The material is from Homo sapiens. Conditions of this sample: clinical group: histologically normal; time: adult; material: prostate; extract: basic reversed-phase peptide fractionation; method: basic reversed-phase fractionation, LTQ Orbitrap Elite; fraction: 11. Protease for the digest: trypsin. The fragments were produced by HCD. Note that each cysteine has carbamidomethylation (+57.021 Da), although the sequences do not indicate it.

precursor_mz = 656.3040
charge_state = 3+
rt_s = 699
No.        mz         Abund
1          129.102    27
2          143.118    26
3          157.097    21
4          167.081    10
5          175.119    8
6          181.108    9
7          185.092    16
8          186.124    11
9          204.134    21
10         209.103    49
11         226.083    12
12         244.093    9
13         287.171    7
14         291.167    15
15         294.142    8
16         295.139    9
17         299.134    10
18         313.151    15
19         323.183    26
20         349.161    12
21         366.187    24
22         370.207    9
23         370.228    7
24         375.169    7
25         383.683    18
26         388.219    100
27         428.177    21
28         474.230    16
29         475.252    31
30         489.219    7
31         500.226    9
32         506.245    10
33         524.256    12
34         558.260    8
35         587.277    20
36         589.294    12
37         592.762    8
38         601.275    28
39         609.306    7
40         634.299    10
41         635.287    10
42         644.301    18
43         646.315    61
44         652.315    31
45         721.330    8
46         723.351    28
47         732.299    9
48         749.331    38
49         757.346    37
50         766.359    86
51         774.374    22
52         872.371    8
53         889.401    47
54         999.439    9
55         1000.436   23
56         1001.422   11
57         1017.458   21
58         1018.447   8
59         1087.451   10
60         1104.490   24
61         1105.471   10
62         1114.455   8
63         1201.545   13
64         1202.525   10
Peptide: AHR(cit)GTQNPSQDQGNSPSGK - very strong, 99%
Elemental formula: C77H123N29O32
Theoretical neutral mass: 1965.8889 Da
Intensity explained: 78%
Backbone bonds with an ion: 15 of 18
Species: Homo sapiens
Residues whose order the peaks leave open: A1-H2, G4-T5, G18-K19
Assigned peaks: 204.134 is y2; 291.167 is y3; 388.219 is y4; 475.252 is y5; 589.294 is y6; 646.315 is y7; 774.374 is y8; 889.401 is y9; 1017.458 is y10; 1104.490 is y11; 1201.545 is y12; 601.275 is y12²⁺; 209.103 is b2; 366.187 is b3; 524.256 is b5; 652.315 is b6; 766.359 is b7; 383.683 is b7²⁺; 129.102 is y1-H2O; 186.124 is y2-H2O; 370.207 is y4-H2O; 757.346 is y8-NH3; 872.371 is y9-NH3; 999.439 is y10-H2O; 1000.436 is y10-NH3; 500.226 is y10-H2O²⁺; 592.762 is y12-NH3²⁺; 349.161 is b3-NH3; 506.245 is b5-H2O; 634.299 is b6-H2O; 635.287 is b6-NH3; 749.331 is b7-NH3; 375.169 is b7-NH3²⁺; 181.108 is a2; 157.097 is internal-PS-CO; 167.081 is internal-PS-H2O; 185.092 is internal-PS; 244.093 is internal-QD; 295.139 is internal-PSQ-H2O; 299.134 is internal-NPS; 313.151 is internal-PSQ; 428.177 is internal-PSQD